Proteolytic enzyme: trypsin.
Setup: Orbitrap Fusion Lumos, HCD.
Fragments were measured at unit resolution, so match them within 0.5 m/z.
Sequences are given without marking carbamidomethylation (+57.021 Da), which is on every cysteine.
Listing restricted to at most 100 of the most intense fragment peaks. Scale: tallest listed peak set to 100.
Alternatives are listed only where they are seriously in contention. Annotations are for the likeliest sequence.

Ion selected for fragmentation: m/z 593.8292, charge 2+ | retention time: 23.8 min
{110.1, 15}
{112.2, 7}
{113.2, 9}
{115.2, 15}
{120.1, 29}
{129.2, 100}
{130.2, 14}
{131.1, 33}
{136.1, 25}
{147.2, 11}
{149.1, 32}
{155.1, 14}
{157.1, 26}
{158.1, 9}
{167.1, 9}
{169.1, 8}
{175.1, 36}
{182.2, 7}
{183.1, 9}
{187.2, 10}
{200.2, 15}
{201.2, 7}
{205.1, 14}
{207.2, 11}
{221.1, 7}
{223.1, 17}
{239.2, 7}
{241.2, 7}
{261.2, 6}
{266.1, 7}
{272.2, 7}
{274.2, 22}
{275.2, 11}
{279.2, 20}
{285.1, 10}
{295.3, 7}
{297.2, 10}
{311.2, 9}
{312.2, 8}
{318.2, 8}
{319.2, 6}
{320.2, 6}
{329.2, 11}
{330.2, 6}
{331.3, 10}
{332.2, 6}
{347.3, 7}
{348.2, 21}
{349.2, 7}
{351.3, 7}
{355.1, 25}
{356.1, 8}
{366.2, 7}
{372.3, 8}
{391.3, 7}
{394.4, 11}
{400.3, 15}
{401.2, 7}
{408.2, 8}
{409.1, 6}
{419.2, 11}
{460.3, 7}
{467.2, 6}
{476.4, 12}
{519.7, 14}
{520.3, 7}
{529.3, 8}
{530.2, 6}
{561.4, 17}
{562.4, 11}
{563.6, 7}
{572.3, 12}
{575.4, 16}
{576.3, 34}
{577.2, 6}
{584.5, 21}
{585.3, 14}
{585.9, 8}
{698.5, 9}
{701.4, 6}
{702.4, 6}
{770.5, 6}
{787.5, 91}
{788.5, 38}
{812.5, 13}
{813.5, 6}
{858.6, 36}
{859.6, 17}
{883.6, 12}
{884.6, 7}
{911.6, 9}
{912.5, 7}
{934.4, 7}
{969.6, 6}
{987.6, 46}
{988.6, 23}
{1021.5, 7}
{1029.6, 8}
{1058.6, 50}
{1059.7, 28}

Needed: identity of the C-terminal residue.
Arginine, R.

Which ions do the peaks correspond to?
ion	m/z
y1	175.1
y3	347.3
y4	460.3
y5	561.4
y7	787.5
y7++	394.4
y8	858.6
y9	987.6
y10	1058.6
b2	200.2
b3	329.2
b4	400.3
b9	911.6
y1-H2O	157.1
y7-NH3	770.5
y9-H2O	969.6
b2-H2O	182.2
b2-NH3	183.1
b3-H2O	311.2
a4	372.3
a8	812.5
y7 13C	788.5
y8 13C	859.6
b9 13C	912.5
y9 13C	988.6
y10 13C	1059.7

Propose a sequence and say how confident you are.
KAEAPETIATR 99%

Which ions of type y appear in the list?
y1, y3, y4, y5, y7, y8, y9 and y10.

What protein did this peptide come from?
Cilia- and flagella-associated protein 206 (Tb10.6k15.1760, Q38A96), residues 903 to 913.

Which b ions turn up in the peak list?
b2, b3, b4 and b9.